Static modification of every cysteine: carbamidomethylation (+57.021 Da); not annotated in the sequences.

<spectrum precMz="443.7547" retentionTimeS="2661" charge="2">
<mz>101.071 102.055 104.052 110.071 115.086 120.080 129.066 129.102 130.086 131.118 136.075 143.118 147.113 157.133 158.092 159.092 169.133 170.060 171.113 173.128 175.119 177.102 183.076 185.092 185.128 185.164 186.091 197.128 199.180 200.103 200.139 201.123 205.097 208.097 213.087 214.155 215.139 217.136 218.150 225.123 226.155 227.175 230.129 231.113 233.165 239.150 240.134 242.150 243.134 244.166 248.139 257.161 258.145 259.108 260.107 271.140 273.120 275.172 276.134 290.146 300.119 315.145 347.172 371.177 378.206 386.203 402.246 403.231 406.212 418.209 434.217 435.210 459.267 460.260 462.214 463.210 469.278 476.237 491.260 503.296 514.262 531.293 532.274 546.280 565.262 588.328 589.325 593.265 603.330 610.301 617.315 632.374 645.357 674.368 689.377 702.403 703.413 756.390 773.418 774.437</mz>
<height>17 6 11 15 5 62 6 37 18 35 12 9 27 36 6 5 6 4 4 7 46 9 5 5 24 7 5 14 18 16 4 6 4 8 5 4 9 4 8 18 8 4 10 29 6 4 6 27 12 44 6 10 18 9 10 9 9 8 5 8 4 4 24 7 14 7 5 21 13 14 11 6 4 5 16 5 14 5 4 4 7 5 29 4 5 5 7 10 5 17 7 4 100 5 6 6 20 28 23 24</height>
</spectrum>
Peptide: LQLEIDR
Conf.: 90%
Modifications: none
Calculated mass: 885.4920 Da
Error: +3.2 ppm
Explained intensity: 29%
Cleavages seen: 6 of 6
Annotation:
175.119: y1
290.146: y2
403.231: y3
532.274: y4
645.357: y5
773.418: y6
242.150: b2
158.092: y1-17
273.120: y2-17
386.203: y3-17
514.262: y4-18
756.390: y6-17
378.206: y6-18^2
225.123: b2-17
214.155: a2
101.071: Q immonium
102.055: E immonium

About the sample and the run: Sample from Zalophus californianus. Conditions of this sample: material: cerebrospinal fluid; setting: stranded animals in rehabilitation, collected post-mortem. The protease here was trypsin. Measured on Orbitrap Fusion Lumos.